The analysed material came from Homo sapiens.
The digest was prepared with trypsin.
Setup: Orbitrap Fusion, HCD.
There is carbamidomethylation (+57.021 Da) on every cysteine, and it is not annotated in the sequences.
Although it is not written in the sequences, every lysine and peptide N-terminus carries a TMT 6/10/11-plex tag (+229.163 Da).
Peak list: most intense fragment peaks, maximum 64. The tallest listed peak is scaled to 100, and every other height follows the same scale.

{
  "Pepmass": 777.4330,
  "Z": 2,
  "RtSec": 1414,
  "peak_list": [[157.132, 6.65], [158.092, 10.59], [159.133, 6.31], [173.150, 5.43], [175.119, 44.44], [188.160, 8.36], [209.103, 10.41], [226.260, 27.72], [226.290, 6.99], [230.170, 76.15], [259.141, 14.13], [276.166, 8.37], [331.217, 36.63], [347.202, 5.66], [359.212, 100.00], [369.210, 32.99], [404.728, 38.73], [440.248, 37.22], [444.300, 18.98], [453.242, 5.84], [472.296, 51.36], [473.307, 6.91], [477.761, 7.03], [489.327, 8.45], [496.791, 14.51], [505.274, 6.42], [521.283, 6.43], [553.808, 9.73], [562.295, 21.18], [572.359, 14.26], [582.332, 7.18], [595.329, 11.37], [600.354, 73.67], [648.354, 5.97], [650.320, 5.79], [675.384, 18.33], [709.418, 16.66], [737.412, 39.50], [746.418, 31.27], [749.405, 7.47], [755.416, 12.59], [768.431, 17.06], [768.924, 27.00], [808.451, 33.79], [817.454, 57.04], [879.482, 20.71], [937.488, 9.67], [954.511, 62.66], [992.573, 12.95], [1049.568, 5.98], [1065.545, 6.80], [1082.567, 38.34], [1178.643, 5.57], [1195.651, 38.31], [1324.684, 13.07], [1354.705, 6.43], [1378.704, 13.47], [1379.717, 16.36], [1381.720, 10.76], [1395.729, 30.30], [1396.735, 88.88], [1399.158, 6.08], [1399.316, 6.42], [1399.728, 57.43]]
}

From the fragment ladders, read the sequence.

For the precursor at m/z 777.4330 in charge state 2+, the neutral mass is 1552.851 Da.

Starting from water plus a proton (19.018), the y series reads from the C-terminus:
y1 175.119: +156.101 = R
y2 276.166: +101.047 = T
y3 347.202: +71.036 = A
y5 505.274: +158.072 = a mass that would fit A + S, or G + T
y6 562.295: +57.021 = G
y7 675.384: +113.089 = L/I
y8 746.418: +71.034 = A
y9 817.454: +71.036 = A
y10 954.511: +137.057 = H
y11 1082.567: +128.056 = Q
y12 1195.651: +113.084 = L/I
Intact peptide (MH+) less the final y ion: 358.21 = E with the terminal +229.16

From the N-terminus, the b series, with one proton (1.007) as its origin:
b1 359.212: +358.205 = E with the terminal +229.16
b2 472.296: +113.084 = L/I
b3 600.354: +128.058 = Q
b4 737.412: +137.058 = H
b5 808.451: +71.039 = A
b6 879.482: +71.031 = A
b7 992.573: +113.091 = L/I

So far the sequence reads ELQHAALG<gap 158.072>ATR, with masses in place of the unread parts. Each L may be isoleucine.

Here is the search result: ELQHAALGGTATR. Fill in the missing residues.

158.072 = GT (calculated 158.069)
Calculated mass 1552.852 Da; observed 1552.851 Da.

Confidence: 0.99
Fragment assignments:
359.212: b1
230.170: tag ion
600.354: b3
954.511: y10
817.454: y9
472.296: b2
175.119: y1
737.412: b4
1082.567: y11
1195.651: y12
440.248: b6^2
331.217: a1
808.451: b5
746.418: y8
768.924: p-NH3^2
562.295: y6
879.482: b6
444.300: a2
675.384: y7
768.431: p-H2O^2
709.418: a4
496.791: b7^2
572.359: a3
259.141: y2-NH3
992.573: b7
595.329: b10-H2O^2
158.092: y1-NH3
209.103: internal-HA
553.808: b9^2
937.488: y10-NH3
276.166: y2
477.761: y10^2
1065.545: y11-NH3
505.274: y5
347.202: y3